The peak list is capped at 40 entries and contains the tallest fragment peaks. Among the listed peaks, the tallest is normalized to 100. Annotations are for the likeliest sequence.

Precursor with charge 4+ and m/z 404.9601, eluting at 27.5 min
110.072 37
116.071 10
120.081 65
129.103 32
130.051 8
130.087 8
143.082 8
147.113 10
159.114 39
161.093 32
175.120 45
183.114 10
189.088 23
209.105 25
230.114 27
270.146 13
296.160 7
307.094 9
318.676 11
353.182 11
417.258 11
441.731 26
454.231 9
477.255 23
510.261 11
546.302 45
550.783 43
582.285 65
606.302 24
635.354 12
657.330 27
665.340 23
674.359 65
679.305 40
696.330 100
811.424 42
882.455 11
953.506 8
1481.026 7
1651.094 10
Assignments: [(175.12, "y1"), (417.26, "y3"), (546.30, "y4"), (674.36, "y5"), (811.42, "y6"), (882.46, "y7"), (441.73, "y7^2"), (953.51, "y8"), (477.26, "y8^2"), (550.78, "y9^2"), (665.34, "y11^2"), (189.09, "b2"), (657.33, "y5-17"), (606.30, "y10-17^2"), (270.15, "b3-18"), (161.09, "a2"), (143.08, "int AA"), (209.11, "int AH"), (230.11, "int TQ"), (110.07, "imm H"), (120.08, "imm F")]
Interpretation: TSVTQFAAHQENKR
Est. probability: 0.99
Molecular formula: C68H109N23O23; Source protein: DCC-interacting protein 13-beta (APPL2, Q8NEU8); Location: 561-574; Protein's organism: Homo sapiens; Precursor neutral mass: 1615.811 Da; Order not fixed by the main ion series: T1-S2, T4-Q5, N12-K13

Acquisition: The sample was obtained from Homo sapiens. The technique used to fragment the peptides was HCD.